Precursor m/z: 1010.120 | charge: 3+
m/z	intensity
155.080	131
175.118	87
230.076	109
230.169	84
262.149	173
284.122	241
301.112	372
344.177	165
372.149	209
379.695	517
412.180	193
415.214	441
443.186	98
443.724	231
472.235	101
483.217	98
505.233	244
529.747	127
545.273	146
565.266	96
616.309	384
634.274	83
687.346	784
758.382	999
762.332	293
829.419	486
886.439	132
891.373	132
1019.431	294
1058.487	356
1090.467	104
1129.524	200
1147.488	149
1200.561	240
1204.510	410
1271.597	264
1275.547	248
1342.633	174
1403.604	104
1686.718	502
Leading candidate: (+229.16)-DEAAAAAGGDAAAAPGEQAGGAGAEGAEGGESR
Match confidence: 0.99
Formula: C117[13C]4H191N38[15N]O52
Calculated mass: 3027.3605 Da
Share of listed intensity explained: 81%
Cleavages seen: 23 of 32
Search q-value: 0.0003
Order not shown by the fragments: D1-A3, G9-D10, P15-E17, G23-A24, G26-A27, G29-E31
Ion assignments:
175.118 → y1
262.149 → y2
505.233 → y5
634.274 → y6
762.332 → y8
891.373 → y9
1019.431 → y11
1090.467 → y12
1147.488 → y13
1204.510 → y14
1275.547 → y15
1403.604 → y16
1686.718 → y19
545.273 → b3
616.309 → b4
687.346 → b5
758.382 → b6
829.419 → b7
886.439 → b8
1058.487 → b10
1129.524 → b11
1200.561 → b12
1271.597 → b13
1342.633 → b14
155.080 → int(PG)
230.076 → int(GGD)
284.122 → int(PGE)
301.112 → int(AGGD)
412.180 → int(PGEQ)
483.217 → int(PGEQA)
230.169 → tag ion

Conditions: The digesting enzyme was trypsin. Frag. method: HCD.